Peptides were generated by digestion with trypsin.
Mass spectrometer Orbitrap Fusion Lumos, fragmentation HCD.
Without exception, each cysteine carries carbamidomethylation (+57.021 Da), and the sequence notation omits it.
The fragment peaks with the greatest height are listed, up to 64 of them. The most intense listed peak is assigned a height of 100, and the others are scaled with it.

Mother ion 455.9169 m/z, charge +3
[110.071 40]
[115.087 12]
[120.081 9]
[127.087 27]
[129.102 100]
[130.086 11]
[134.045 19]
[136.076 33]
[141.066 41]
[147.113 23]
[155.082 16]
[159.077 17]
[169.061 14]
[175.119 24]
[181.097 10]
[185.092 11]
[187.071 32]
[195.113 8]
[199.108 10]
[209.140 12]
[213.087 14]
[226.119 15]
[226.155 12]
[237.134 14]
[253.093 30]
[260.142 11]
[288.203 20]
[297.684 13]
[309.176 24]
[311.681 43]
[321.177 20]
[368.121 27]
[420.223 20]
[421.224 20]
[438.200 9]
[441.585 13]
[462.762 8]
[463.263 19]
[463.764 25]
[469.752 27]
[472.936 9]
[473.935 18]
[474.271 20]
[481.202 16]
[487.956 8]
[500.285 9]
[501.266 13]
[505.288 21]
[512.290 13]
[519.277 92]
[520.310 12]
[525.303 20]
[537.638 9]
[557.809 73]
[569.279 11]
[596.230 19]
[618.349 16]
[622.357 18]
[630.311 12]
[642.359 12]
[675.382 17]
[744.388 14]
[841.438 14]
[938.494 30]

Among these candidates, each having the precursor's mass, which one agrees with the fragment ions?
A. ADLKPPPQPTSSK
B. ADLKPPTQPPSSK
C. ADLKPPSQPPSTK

A
How many b and y ions does each candidate match? 13 for A, 11 for B and 10 for C.

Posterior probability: 0.99
Annotated peaks: 129.102 (y1-18), 519.277 (y5), 311.681 (b6^2+), 187.071 (b2), 938.494 (y9), 469.752 (y9^2+), 147.113 (y1), 525.303 (b5), 421.224 (y8^2+), 321.177 (y3), 420.223 (internal PPPQ), 622.357 (b6), 159.077 (a2), 841.438 (y8), 169.061 (b2-18), 744.388 (y7), 501.266 (y5-18), 630.311 (y6-17), 260.142 (y5^2+), 130.086 (y1-17)